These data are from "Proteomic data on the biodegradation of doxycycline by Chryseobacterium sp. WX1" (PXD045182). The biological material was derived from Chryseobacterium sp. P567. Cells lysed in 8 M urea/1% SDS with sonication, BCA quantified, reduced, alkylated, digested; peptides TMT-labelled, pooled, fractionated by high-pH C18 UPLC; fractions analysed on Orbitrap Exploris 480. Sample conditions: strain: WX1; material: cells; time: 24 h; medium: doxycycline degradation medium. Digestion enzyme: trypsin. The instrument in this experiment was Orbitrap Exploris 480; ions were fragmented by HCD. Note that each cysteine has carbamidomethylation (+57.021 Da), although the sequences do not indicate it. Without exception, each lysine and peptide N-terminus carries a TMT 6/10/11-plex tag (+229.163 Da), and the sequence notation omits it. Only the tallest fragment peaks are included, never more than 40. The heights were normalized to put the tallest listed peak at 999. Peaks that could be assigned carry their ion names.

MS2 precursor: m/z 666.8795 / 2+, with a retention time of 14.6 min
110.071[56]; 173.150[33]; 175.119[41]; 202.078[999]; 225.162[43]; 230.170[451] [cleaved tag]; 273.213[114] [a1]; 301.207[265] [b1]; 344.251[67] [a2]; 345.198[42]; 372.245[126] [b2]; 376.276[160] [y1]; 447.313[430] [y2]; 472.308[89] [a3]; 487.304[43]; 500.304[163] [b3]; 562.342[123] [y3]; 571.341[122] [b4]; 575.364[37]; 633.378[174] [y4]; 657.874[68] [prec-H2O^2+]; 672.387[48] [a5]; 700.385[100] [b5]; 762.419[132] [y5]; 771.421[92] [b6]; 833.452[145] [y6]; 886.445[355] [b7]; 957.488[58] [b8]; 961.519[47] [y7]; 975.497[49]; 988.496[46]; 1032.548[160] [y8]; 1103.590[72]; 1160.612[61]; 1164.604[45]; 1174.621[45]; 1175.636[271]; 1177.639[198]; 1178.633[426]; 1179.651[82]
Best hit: AAQAEADAK, probability 0.99
Elemental formula: C51[13C]8H99N13[15N]2O19
Theoretical neutral mass: 1331.7451 Da
Precursor mass error: -0.5 ppm
Share of listed intensity explained: 57%
Bond coverage: 8 of 8
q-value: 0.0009
Precursor neutral mass: 1331.744 Da
Cleavage: one end was not made by the enzyme
Residues the ladder does not order: none